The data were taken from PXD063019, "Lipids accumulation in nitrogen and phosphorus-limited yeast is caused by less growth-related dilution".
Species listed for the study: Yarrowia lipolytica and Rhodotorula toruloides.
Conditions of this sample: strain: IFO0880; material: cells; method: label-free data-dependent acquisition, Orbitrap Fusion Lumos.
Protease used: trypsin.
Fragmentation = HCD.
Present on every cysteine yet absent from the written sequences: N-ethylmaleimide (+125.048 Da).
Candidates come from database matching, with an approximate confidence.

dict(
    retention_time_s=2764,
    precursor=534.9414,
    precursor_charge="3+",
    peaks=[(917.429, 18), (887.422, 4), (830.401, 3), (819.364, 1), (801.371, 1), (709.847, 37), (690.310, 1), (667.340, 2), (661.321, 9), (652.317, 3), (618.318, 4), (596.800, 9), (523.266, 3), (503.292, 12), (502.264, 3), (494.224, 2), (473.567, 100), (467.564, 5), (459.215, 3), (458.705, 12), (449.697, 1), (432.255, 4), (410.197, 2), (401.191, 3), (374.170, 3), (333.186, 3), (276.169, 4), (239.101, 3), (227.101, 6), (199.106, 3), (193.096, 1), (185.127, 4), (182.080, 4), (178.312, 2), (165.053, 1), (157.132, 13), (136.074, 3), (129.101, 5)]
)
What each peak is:
333.186 y3
432.255 y4
503.292 y5
618.318 y6
917.429 y9
459.215 y9^2+
523.266 y10^2+
596.800 y11^2+
661.321 y12^2+
709.847 y13^2+
473.567 y13^3+
185.127 b2
652.317 y12-H2O^2+
157.132 a2
199.106 int(PE-CO)
227.101 int(PE)
276.169 int(FK)
374.170 int(PEF)
502.264 int(PEFK)
Proposed sequence: ALPEFKPSDDAVASR (prob. 99%)
Mods: none
Formula: C70H111N19O24
Calculated mass: 1601.8049 Da
Error: -1.6 ppm
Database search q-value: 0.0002